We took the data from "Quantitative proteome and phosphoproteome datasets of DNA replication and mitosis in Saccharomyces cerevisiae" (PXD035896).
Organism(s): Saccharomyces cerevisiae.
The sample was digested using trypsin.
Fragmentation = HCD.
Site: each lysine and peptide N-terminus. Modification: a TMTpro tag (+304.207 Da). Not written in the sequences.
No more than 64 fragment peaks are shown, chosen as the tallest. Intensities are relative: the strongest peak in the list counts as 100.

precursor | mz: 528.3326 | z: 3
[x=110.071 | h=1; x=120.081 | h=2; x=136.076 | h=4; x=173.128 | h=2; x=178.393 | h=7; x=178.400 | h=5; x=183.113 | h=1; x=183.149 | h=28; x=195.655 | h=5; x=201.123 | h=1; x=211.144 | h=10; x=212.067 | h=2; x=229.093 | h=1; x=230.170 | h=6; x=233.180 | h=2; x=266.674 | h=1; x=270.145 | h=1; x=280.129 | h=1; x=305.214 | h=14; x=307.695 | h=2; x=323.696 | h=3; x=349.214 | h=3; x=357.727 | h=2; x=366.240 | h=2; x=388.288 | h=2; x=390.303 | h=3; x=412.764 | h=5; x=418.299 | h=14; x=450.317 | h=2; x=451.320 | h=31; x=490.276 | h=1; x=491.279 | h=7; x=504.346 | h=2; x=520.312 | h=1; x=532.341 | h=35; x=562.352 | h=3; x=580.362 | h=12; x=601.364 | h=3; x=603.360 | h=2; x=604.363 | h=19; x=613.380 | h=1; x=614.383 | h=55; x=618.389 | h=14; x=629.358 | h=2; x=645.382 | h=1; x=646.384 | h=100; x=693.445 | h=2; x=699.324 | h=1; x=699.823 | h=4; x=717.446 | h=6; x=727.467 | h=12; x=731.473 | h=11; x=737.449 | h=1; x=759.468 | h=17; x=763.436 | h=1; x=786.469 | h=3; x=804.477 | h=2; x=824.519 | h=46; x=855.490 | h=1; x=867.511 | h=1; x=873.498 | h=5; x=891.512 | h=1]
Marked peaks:
451.320 y1
614.383 y2
307.695 y2++
727.467 y3
824.519 y4
412.764 y4++
418.299 b1
532.341 b2
646.384 b3
759.468 b4
629.358 b3-NH3
390.303 a1
504.346 a2
618.389 a3
731.473 a4
183.149 int IP-CO
211.144 int IP
229.093 int NN
136.076 imm. Y
305.214 tag ion
Shortlist: {"LNNIPIYK": 0.99}
Molecular formula: C62[13C]14H125N13[15N]4O18
Monoisotopic mass: 1581.9740 Da
Precursor error: +1.3 ppm
Intensity explained: 76%
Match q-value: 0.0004
Protein match: Methionine aminopeptidase 1 (MAP1, Q01662)
Position in protein: 124-131
Species: Saccharomyces cerevisiae
Neutral mass: 1581.976 Da
Residues whose order the peaks leave open: none